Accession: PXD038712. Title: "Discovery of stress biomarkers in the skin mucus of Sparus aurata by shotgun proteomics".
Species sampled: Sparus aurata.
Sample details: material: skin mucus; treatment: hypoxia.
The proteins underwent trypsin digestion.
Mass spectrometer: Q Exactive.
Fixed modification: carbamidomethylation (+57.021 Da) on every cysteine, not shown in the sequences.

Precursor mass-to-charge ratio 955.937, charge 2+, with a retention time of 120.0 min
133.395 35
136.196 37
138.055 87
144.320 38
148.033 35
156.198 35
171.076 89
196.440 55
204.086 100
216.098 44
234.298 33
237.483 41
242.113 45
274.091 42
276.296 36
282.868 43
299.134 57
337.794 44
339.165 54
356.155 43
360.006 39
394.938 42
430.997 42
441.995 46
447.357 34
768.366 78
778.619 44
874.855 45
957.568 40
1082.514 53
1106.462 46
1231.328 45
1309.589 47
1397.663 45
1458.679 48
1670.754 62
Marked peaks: 171.076: b2; 768.366: y6; 299.134: b4; 1082.514: y8; 242.113: b3; 1397.663: y11; 216.098: internal-GGT; 356.155: b5
Assignment: (ac)-AGAGGGTSDLQWCFSQVK 90%
Modified residues: acetylation on the N-terminus | Molecular formula: C82H123N23O28S | Bonds covered: 7 of 17 | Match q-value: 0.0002 | Organism: Sparus aurata | Neutral mass: 1909.859 Da | Order taken from the database: A1-G2, G6-T7, S8-L10, Q11-W12, C13-K18